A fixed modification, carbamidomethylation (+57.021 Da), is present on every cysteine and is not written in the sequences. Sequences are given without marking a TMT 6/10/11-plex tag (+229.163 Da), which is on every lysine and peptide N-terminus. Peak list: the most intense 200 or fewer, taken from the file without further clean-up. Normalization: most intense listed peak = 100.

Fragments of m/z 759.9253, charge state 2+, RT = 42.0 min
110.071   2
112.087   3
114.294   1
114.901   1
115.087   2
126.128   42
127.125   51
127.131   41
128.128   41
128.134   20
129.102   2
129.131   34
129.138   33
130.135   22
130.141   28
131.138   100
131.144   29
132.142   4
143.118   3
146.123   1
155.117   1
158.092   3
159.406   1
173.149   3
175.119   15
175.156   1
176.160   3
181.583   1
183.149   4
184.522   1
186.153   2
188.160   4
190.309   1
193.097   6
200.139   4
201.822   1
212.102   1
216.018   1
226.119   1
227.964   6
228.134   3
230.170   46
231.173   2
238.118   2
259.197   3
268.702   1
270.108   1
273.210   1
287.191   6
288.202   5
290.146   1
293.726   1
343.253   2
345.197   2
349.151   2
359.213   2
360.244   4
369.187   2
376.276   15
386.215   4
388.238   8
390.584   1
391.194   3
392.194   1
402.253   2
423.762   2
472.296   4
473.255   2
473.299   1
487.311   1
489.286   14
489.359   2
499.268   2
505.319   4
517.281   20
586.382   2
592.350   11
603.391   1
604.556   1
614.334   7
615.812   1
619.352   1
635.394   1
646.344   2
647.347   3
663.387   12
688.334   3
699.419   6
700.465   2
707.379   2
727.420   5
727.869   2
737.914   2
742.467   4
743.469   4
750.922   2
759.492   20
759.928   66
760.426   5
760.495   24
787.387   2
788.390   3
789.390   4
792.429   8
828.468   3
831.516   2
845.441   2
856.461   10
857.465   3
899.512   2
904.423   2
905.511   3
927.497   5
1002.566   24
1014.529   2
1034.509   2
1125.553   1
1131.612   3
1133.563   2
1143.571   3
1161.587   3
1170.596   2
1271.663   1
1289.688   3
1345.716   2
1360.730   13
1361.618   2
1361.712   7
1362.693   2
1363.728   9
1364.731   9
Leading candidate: GTEPIEASEK (confidence 99%)
PTMs: only the fixed ones
Precursor mass error: +1.2 ppm
Bond coverage: 9 of 9
From protein: Stretchin-Mlck, isoform U (Strn-Mlck, A0A0B4KG35)
Location: 5921-5930
Protein's organism: Drosophila melanogaster
Order taken from the database: none
Explained peaks: 126.128 [reporter]; 127.125 [reporter]; 127.131 [reporter]; 128.128 [reporter]; 128.134 [reporter]; 129.131 [reporter]; 129.138 [reporter]; 130.135 [reporter]; 130.141 [reporter]; 131.138 [reporter]; 131.144 [reporter]; 132.142 [reporter isotope]; 230.170 [whole tag]; 231.173 [whole tag isotope]; 259.197 [a1+]; 287.191 [b1+]; 360.244 [a2+]; 376.276 [y1+]; 388.238 [b2+]; 487.311 [y2-H2O+]; 489.286 [a3+]; 499.268 [b3-H2O+]; 505.319 [y2+]; 517.281 [b3+]; 592.350 [y3+]; 614.334 [b4+]; 663.387 [y4+]; 699.419 [a5+]; 727.420 [b5+]; 750.922 [prec-H2O++]; 759.928 [prec++]; 760.426 [prec++ isotope]; 792.429 [y5+]; 828.468 [a6+]; 856.461 [b6+]; 857.465 [b6+ isotope]; 905.511 [y6+]; 927.497 [b7+]; 1002.566 [y7+]; 1014.529 [b8+]; 1125.553 [b9-H2O+]; 1131.612 [y8+]; 1143.571 [b9+]

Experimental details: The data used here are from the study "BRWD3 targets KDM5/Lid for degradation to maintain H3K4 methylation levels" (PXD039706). Origin (species): Drosophila melanogaster. The study asks how the Cul4-DDB1 substrate receptor BRWD3 controls H3K4 methylation in Drosophila. Anti-HA immunoprecipitates from embryos expressing BRWD3-HA and from Oregon-R control embryos (three biological replicates each) were TMT-labelled, pooled and analysed together to find BRWD3 interactors. Sample details: material: embryos; time: 18-24 h after egg laying; extract: anti-HA immunoprecipitation; mixed conditions: BRWD3-HA IP and Oregon-R control IP, 3 replicates each. Digestion was done with trypsin. Acquisition: HCD on Orbitrap Fusion.